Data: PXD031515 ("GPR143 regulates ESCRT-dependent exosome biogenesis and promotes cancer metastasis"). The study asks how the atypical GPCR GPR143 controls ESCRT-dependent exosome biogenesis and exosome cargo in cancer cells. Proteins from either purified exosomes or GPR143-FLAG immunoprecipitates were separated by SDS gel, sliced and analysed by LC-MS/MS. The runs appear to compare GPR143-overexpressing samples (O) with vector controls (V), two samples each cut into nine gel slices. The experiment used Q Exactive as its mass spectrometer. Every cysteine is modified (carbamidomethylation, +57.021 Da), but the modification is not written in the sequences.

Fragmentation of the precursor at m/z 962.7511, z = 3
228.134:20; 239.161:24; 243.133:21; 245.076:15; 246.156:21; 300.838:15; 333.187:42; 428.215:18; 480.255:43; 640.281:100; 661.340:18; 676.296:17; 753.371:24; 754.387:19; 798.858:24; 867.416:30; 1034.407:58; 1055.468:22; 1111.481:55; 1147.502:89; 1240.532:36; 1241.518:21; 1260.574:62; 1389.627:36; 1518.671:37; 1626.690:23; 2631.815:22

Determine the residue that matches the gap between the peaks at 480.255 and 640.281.
The gap is 160.026, which matches cysteine (C) with carbamidomethylation, residue mass 160.031.

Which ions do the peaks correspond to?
{"246.156": "y2 +AR", "333.187": "y3 +S", "480.255": "y4 +F", "640.281": "y5 +C", "753.371": "y6 +I", "867.416": "y7 +N", "1111.481": "y9 +DE", "1240.532": "y10 +E", "1626.690": "y13 +EEQ", "1034.407": "b8", "1147.502": "b9 +I", "1260.574": "b10 +I", "1389.627": "b11 +E", "1518.671": "b12 +E", "228.134": "int NI", "243.133": "int IE", "245.076": "int ED", "754.387": "y6 M+1", "1241.518": "y10 M+1"}

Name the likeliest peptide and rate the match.
REDIEM[+15.9949]DEIIEEQEDENICFSAR
Match probability: 0.99
Runners-up: none found

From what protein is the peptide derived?
Condensin-2 complex subunit D3 (NCAPD3, P42695), residues 185 to 207.

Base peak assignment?
m/z: 640.281 | Ion: y5 | Description: the last 5 residues (CFSAR), charge 1+

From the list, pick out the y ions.
y2, y3, y4, y5, y6, y7, y9, y10 and y13.

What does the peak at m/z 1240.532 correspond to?
The signal at m/z 1240.532 corresponds to y10, namely the last 10 residues (EDENICFSAR), charge 1+.